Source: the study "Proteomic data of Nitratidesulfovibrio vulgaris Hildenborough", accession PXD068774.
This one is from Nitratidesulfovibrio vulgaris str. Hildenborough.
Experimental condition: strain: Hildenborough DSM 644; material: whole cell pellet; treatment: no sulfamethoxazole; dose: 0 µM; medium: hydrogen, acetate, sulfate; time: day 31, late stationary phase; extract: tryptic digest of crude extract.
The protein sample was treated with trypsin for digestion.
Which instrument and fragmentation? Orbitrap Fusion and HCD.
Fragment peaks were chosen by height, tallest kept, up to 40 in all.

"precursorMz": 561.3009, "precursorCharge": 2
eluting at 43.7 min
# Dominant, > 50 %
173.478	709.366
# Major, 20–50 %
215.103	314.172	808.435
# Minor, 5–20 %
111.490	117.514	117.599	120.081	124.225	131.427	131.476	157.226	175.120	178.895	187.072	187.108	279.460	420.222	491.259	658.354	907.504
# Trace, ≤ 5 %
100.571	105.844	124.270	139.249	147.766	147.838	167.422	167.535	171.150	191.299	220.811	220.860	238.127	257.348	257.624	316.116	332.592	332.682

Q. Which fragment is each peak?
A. 120.08 [imm F]; 175.12 [y1]; 187.11 [a2]; 215.10 [b2]; 314.17 [b3]; 420.22 [y4]; 491.26 [y5]; 709.37 [y7]; 808.44 [y8]; 907.50 [y9]

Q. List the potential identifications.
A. VDVVFAAASSR
How sure: almost certain

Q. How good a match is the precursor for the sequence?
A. Theoretical m/z = 561.3011, thus error = -0.4 ppm.

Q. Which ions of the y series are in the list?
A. y1, y4, y5, y7, y8 and y9.

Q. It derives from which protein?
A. Precorrin-2 C20-methyltransferase (cobI, Q72ED2), residues 30 to 40.